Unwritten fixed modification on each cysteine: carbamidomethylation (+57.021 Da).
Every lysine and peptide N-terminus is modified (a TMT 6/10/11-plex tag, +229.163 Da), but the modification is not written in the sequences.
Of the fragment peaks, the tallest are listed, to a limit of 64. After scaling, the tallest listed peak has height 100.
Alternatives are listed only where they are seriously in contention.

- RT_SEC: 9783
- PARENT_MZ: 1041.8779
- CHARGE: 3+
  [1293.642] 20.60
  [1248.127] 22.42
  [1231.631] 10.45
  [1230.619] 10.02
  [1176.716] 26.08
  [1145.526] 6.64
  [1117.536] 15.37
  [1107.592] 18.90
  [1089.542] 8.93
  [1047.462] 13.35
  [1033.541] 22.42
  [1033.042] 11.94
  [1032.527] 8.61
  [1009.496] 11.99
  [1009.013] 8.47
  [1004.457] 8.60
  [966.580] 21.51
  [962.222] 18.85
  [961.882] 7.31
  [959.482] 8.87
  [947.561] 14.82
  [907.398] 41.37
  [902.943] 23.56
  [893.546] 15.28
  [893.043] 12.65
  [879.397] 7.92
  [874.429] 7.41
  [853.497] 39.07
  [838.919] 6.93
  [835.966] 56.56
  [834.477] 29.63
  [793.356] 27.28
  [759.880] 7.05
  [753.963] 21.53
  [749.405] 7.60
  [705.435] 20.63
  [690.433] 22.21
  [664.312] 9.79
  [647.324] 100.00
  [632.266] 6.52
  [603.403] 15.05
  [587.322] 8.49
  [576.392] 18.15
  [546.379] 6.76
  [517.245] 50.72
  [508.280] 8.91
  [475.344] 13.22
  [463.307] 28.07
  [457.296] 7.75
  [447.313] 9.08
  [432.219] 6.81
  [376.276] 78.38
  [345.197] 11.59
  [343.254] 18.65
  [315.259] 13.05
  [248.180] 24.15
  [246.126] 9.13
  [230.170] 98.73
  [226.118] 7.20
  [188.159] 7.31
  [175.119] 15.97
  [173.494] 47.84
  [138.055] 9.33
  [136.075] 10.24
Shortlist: {"REFPAGQYDPQTGAGLVCIEELSK": "99%"}
Modified residues: only the fixed ones | Calculated mass: 3122.6112 Da | Precursor error: +0.2 ppm | Explained intensity: 42% | Cleavages seen: 15 of 23 | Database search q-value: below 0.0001 | Neutral mass: 3122.612 Da | Order not fixed by the main ion series: R1-F3, P4-Q7, Y8-D9, P10-Q11, T12-G13
Assigned peaks: 647.32 [b9++], 230.17 [tag ion], 376.28 [y1], 834.48 [y5], 463.31 [y2], 902.94 [b15++], 705.44 [y4], 1293.64 [b9], 1107.59 [y7], 576.39 [y3], 947.56 [y6], 1231.63 [y21++], 136.08 [imm(Y)], 508.28 [b7++], 959.48 [b16++], 1009.01 [b17++], 874.43 [b14++], 226.12 [internal PAG], 759.88 [b11++], 838.92 [b13++], 632.27 [internal PAGQYD]
Probable co-eluting peptide: DGDFENPILYSGAVK [z=2] - 475.34 [y2], 517.25 [b3], 546.38 [y3], 603.40 [y4], 664.31 [b4], 690.43 [y5], 793.36 [b5], 853.50 [y6], 907.40 [b6], 966.58 [y7], 1004.46 [b7], 1117.54 [b8], 1176.72 [y9], 1230.62 [b9]

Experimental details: The origin of the sample is Sus scrofa domesticus. Sample conditions: strain: Large White; material: myocardial tissue. The proteins were cleaved with trypsin. The mass spectrometer used was Orbitrap Fusion, with HCD as the fragmentation method.